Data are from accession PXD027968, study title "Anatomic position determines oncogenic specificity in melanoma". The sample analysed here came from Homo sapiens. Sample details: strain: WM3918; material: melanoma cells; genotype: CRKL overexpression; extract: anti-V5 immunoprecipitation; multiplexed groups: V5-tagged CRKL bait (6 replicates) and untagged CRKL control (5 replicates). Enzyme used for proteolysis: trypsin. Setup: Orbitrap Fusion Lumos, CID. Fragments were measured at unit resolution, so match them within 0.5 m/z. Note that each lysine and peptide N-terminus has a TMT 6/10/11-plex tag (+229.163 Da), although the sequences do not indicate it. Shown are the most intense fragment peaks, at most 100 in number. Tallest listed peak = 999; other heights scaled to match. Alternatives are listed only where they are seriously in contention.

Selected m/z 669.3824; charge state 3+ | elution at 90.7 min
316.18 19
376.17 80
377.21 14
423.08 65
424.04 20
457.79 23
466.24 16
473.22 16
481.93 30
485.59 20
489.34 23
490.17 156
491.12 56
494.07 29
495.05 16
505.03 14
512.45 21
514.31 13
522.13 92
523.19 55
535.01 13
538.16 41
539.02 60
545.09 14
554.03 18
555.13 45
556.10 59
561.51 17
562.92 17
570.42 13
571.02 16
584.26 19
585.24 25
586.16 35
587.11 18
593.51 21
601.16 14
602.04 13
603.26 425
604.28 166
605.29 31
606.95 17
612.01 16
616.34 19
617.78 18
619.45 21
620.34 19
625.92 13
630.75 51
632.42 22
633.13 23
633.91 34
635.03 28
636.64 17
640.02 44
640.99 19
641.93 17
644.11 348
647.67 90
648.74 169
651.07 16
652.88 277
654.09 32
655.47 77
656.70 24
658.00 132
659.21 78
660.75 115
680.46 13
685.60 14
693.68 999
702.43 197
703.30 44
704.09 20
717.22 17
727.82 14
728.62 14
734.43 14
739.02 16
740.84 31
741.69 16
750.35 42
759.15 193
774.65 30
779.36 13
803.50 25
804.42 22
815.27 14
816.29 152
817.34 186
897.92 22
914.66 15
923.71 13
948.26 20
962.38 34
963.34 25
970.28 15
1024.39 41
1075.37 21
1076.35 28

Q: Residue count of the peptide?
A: Length: 14 residues.

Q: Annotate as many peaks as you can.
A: 376.17 -> y1, 377.21 -> y1+i, 490.17 -> y2, 491.12 -> y2+i, 586.16 -> b4, 603.26 -> y3, 604.28 -> y3+i, 644.11 -> b10-H2O^2, 652.88 -> b10^2, 693.68 -> b11-H2O^2, 702.43 -> y4 or b11^2, 759.15 -> b12^2, 803.50 -> y5, 816.29 -> b13^2, 962.38 -> b7, 963.34 -> b7+i, 1075.37 -> b8

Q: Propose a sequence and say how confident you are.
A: {"VAGENDFLQTVINK": "very strong, 99%"}

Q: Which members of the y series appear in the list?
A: y1, y2, y3 and y5.

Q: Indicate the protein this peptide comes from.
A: Dedicator of cytokinesis protein 1 (DOCK1, Q14185), residues 354 to 367.

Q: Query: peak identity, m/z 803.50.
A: m/z 803.50 is identified as y5, representing the last 5 residues (TVINK), charge 1+.

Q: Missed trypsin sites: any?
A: Zero.